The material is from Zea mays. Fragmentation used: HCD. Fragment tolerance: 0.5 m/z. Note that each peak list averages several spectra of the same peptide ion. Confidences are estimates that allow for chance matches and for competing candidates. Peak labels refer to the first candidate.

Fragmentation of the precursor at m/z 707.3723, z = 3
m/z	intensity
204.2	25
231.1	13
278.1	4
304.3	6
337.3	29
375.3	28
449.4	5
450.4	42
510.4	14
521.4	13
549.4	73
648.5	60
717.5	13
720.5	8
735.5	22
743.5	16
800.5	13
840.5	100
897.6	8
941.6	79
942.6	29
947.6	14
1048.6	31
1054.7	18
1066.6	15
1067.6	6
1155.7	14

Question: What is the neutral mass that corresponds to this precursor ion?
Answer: 2119.095 Da, from (m/z − 1.00728) × 3.

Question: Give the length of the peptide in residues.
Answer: The peptide is 20 residues long.

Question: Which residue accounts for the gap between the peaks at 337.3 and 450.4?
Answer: Here the gap is 113.1, a match for leucine or isoleucine (L/I) with its residue mass of 113.1.

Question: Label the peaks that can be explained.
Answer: y2+ at 204.2 | b4+ at 337.3 | y4-NH3+ at 449.4 | b5+ at 450.4 | a6+ at 521.4 | b6+ at 549.4 | b7+ at 648.5 | b8-H2O+ at 717.5 | b8+ at 735.5 | y6+ at 743.5 | y7+ at 840.5 | y8+ at 941.6 | y8+ isotope at 942.6 | b10-H2O+ at 947.6 | b11-H2O+ at 1048.6 | y9+ at 1054.7 | b11+ at 1066.6 | b11+ isotope at 1067.6 | y10+ at 1155.7

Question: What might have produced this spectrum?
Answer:
#1 GAHALVVSTETITPNYYVGK [99%]